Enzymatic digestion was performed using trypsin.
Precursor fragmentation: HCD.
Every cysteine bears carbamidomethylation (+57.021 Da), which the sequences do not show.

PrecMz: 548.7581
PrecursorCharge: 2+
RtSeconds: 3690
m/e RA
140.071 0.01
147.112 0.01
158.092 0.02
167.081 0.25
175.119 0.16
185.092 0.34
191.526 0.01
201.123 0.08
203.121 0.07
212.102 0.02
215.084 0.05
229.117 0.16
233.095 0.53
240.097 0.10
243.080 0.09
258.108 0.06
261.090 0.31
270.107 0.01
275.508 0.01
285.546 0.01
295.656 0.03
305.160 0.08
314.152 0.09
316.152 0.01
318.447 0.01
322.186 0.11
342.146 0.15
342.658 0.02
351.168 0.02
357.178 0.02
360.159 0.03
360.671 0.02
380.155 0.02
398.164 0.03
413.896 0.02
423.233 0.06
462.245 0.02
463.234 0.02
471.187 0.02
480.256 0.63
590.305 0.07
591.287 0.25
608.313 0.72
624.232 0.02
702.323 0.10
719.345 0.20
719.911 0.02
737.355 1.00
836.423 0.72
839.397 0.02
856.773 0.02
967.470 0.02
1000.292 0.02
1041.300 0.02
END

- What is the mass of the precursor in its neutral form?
  The m/z less the proton mass (1.00728), all multiplied by 2, is 1095.502 Da.

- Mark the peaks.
  175.119 [y1]; 322.186 [y2]; 423.233 [y3]; 480.256 [y4]; 608.313 [y5]; 737.355 [y6]; 836.423 [y7]; 967.470 [y8]; 261.090 [b2]; 360.159 [b3]; 158.092 [y1-17]; 305.160 [y2-17]; 462.245 [y4-18]; 463.234 [y4-17]; 590.305 [y5-18]; 591.287 [y5-17]; 295.656 [y5-18^2+]; 719.345 [y6-18]; 360.671 [y6-17^2+]; 243.080 [b2-18]; 342.146 [b3-18]; 471.187 [b4-18]; 233.095 [a2]; 201.123 [int VE-28]; 229.117 [int VE]; 240.097 [int EQ-18]; 258.108 [int EQ]; 357.178 [int VEQ]

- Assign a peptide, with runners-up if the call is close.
  EMVEQGTFR, probability 0.99